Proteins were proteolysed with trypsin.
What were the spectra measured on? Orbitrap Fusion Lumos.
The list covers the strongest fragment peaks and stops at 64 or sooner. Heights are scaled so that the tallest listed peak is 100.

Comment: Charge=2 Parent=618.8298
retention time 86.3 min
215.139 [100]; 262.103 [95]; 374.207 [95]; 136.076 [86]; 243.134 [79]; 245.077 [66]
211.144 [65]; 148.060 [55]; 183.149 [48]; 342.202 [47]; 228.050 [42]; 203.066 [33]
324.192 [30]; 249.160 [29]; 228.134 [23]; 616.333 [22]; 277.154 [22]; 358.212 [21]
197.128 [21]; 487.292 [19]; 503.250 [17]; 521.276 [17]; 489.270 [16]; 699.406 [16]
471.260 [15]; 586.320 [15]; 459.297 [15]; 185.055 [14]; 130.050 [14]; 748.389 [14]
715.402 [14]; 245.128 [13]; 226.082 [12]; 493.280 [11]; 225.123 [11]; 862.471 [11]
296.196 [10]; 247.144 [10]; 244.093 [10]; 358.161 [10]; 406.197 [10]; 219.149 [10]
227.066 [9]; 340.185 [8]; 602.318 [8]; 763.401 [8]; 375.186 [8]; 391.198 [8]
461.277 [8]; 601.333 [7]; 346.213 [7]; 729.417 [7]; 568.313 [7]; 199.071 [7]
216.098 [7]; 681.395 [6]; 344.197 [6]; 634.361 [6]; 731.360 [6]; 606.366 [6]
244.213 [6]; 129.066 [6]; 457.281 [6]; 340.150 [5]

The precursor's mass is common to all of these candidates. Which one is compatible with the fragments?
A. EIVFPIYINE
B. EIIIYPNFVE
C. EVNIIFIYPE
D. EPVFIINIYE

Candidate A, EIVFPIYINE. The counts of b and y ions that match are 10 for A, 3 for B, 1 for C and 3 for D.

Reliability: 0.99
Peak assignments:
  130.050 y1-H2O
  136.076 imm. Y
  148.060 y1
  183.149 int. PI-CO
  211.144 int. PI
  215.139 a2
  219.149 int. VF-CO
  225.123 b2-H2O
  228.134 int. IN
  243.134 b2
  244.093 y2-H2O
  245.077 y2-NH3
  245.128 int. FP
  247.144 int. VF
  249.160 int. IY-CO
  262.103 y2
  277.154 int. IY
  324.192 b3-H2O
  342.202 b3
  344.197 int. VFP
  358.161 y3-NH3
  358.212 int. FPI
  374.207 int. PIY
  375.186 y3
  391.198 int. YIN
  457.281 int. IVFP
  461.277 a4
  471.260 b4-H2O
  487.292 int. PIYI
  489.270 b4
  521.276 int. FPIY
  568.313 b5-H2O
  586.320 b5
  601.333 int. PIYIN
  681.395 b6-H2O
  699.406 b6
  731.360 y6-NH3
  748.389 y6
  862.471 b7